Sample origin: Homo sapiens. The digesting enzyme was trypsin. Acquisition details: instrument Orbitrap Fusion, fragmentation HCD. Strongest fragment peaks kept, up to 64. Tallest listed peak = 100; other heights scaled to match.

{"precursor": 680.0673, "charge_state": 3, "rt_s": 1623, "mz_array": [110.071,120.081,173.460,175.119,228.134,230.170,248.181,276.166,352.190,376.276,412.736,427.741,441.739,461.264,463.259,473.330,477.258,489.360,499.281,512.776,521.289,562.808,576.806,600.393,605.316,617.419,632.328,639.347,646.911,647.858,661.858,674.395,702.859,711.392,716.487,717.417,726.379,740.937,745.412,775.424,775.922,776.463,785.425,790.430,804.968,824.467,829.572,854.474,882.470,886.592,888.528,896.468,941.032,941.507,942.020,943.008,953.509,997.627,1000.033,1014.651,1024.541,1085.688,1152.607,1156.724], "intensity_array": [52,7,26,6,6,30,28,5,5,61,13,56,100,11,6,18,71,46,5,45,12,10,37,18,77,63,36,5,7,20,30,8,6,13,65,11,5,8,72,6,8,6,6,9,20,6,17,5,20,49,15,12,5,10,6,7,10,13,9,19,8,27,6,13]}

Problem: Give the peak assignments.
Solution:
441.739  b5^2+
605.316  b9^2+
745.412  b4
477.258  b6^2+
716.487  y4
617.419  y3
376.276  y1
110.071  imm(H)
886.592  y6
489.360  y2
512.776  b7^2+
576.806  b8^2+
632.328  b3
230.170  intact tag
661.858  b10^2+
1085.688  y8
882.470  b5
1014.651  y7
600.393  y3-17
829.572  y5
1156.724  y9
997.627  y7-17
711.392  b11^2+
717.417  a4
953.509  b6
1024.541  b7
775.922  b12^2+ iso1
674.395  parent-17^3+
228.134  internal VQ
775.424  b12^2+
1152.607  b8
854.474  a5

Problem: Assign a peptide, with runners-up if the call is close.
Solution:
1) (+229.16)-ELC(+57.02)LHAAQGLVQLK(+229.16) | almost certain

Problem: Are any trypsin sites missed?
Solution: No.

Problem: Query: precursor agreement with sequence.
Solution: Computed m/z 680.0676, giving -0.5 ppm error.

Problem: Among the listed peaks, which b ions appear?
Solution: b3, b4, b5, b6, b7, b8, b9, b10, b11 and b12.

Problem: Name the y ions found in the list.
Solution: y1, y2, y3, y4, y5, y6, y7, y8 and y9.